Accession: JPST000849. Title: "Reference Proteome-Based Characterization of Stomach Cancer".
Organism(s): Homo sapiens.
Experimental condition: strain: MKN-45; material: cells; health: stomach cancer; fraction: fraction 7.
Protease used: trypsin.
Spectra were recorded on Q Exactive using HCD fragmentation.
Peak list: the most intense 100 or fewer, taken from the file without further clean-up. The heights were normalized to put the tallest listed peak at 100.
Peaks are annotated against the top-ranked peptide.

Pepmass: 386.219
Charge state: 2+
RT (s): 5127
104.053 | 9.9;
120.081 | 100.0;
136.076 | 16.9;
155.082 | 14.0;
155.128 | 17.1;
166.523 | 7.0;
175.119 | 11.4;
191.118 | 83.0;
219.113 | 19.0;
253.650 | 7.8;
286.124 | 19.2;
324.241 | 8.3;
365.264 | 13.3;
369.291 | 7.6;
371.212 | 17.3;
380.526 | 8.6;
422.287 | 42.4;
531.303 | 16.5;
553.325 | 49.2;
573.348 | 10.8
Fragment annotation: 104.05 (imm. M); 120.08 (imm. F); 155.08 (int GP); 155.13 (y1); 191.12 (a2); 219.11 (b2); 286.12 (int MGP); 365.26 (y3); 422.29 (y4); 553.33 (y5)
Proposed sequence: AFMGPLK[Label:13C(6)15N(2)], 98%
Modified residues: a heavy SILAC label on K7
Calculated mass: 770.4240 Da
Share of listed intensity explained: 77%
Bond coverage: 4 of 6
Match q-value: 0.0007
Protein match: Large ribosomal subunit protein uL3 (RPL3, P39023)
Organism: Homo sapiens
Measured neutral mass: 770.423 Da
Stretches of unproven order: A1-F2, P5-L6